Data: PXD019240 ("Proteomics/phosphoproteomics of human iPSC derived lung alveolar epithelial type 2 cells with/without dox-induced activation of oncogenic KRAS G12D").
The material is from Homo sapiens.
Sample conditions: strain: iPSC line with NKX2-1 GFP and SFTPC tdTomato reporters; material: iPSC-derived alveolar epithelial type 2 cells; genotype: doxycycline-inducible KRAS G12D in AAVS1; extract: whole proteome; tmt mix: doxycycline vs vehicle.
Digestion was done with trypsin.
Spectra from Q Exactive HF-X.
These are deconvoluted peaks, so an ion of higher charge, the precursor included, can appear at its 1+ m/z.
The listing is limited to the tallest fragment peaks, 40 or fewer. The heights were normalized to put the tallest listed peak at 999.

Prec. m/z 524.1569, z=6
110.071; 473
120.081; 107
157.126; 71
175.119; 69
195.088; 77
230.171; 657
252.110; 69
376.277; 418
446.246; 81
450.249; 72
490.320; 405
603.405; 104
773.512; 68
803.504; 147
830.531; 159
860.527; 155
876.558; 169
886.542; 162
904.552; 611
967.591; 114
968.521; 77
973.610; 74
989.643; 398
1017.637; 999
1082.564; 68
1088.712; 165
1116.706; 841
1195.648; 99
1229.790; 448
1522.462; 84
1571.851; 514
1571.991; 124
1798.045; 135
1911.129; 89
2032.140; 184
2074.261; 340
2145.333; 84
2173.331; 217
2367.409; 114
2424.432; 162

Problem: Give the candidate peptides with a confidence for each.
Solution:
- [TMT6plex]-TDK[TMT6plex]TLVLLMGK[TMT6plex]EGVHGGLINK[TMT6plex]: 99%

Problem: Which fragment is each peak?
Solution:
110.071,immonium H
195.088,int(HG)
230.171,intact tag
252.110,int(HGG)
376.277,y1
446.246,b2
490.320,y2
603.405,y3
773.512,y5
803.504,b3
830.531,y6
876.558,a4
886.542,b4-18
904.552,b4
967.591,y7
989.643,a5
1017.637,b5
1088.712,a6
1116.706,b6
1229.790,b7
1798.045,y13
1911.129,y14
2074.261,b13
2145.333,a14
2173.331,b14
2367.409,b16
2424.432,b17

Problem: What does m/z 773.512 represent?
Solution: Peak m/z 773.512 -> y5: the last 5 residues (GLINK), charge 1+.

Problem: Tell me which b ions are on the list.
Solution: b2, b3, b4, b5, b6, b7, b13, b14, b16 and b17.